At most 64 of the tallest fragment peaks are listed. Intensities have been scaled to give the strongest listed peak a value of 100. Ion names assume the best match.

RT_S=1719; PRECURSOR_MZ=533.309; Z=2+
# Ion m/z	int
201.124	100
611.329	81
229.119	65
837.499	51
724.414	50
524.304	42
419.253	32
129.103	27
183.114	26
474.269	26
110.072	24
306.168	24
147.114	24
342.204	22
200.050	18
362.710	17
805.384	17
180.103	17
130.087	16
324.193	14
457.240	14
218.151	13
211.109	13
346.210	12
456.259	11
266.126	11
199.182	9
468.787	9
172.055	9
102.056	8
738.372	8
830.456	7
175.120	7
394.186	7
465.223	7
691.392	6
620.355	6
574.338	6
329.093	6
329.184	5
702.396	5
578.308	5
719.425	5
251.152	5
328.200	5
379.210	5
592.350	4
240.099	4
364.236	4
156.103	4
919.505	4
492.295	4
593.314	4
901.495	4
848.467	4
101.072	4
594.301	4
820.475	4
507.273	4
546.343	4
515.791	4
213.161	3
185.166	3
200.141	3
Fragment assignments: y1 +K = 147.11, y2 +A = 218.15, y3 +Q = 346.21, y4 +Q = 474.27, y5 +H = 611.33, y5^2 = 306.17, y6 +L = 724.41, y6^2 = 362.71, y7 +L = 837.50, y7^2 = 419.25, y8^2 +V = 468.79, b2 +Q(deam)V = 229.12, b3 +L = 342.20, b5 +LH = 592.35, b7 +QQ = 848.47, b8 +A = 919.51, y1-18 = 129.10, y1-17 = 130.09, y2-18 = 200.14, y3-18 = 328.20, y3-17 = 329.18, y4-18 = 456.26, y4-17 = 457.24, y5-17 = 594.30, y7-17 = 820.48, b2-18 = 211.11, b3-18 = 324.19, b5-18 = 574.34, b6-18 = 702.40, b7-18 = 830.46, b8-18 = 901.50, a1 = 102.06, a2 = 201.12, prec-18^2 = 524.30, internal-VL-28 = 185.17, internal-VL = 213.16, internal-LH = 251.15, internal-HQ = 266.13, internal-LLH = 364.24, internal-LHQ = 379.21, internal-HQQ = 394.19, internal-HQQA = 465.22, internal-LLHQ = 492.30, internal-LHQQ = 507.27, imm Q = 101.07, imm H = 110.07
Proposed sequence: Q(deam)VLLHQQAK - 99%
PTMs: deamidation on Q1; Chemical formula: C47H80N14O14; Bond coverage: 8 of 8; Protein: Lactotransferrin (LTF, P02788); Residues: 630-638; Taxon: Homo sapiens; Precursor neutral mass: 1064.603 Da

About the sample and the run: The sample was taken from Homo sapiens. The peptides result from digestion with trypsin. The data were collected using HCD fragmentation.